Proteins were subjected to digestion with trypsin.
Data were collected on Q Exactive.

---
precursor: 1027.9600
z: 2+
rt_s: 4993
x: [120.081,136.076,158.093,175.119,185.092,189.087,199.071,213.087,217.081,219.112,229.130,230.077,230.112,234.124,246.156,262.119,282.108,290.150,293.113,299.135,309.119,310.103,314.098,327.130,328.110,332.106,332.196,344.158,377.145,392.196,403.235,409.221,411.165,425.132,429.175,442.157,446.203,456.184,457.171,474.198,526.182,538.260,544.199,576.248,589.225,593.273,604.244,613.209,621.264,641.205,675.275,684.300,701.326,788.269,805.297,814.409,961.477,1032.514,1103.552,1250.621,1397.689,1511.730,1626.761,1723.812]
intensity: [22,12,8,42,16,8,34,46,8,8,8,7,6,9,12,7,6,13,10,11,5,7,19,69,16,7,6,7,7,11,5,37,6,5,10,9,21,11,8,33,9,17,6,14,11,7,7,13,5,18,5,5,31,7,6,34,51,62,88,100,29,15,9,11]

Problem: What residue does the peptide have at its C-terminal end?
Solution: It is arginine (R).

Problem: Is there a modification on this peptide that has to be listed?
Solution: No, there is none to report.

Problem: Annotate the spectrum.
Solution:
y1: 175.12
y2: 246.16
y3: 409.22
y4: 538.26
y5: 701.33
y6: 814.41
y7: 961.48
y8: 1032.51
y9: 1103.55
y10: 1250.62
y11: 1397.69
y12: 1511.73
y13: 1626.76
y14: 1723.81
b2: 217.08
b3: 332.11
b7: 805.30
y1-17: 158.09
y2-17: 229.13
y3-17: 392.20
y5-17: 684.30
b2-18: 199.07
b3-18: 314.10
b5-18: 526.18
b6-17: 641.21
b7-17: 788.27
a2: 189.09
DP-28 internal: 185.09
DP internal: 213.09
FA internal: 219.11
DN internal: 230.08
NF-28 internal: 234.12
NF internal: 262.12
FAA internal: 290.15
YE internal: 293.11
PDN internal: 327.13
AFL internal: 332.20
DNF internal: 377.15
AAFL internal: 403.24
DPDN internal: 442.16
PDNF internal: 474.20
PDNFF internal: 621.26
F immonium: 120.08
Y immonium: 136.08

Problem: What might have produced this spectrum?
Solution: {"DTDPDNFFAAFLYEYAR": "99%"}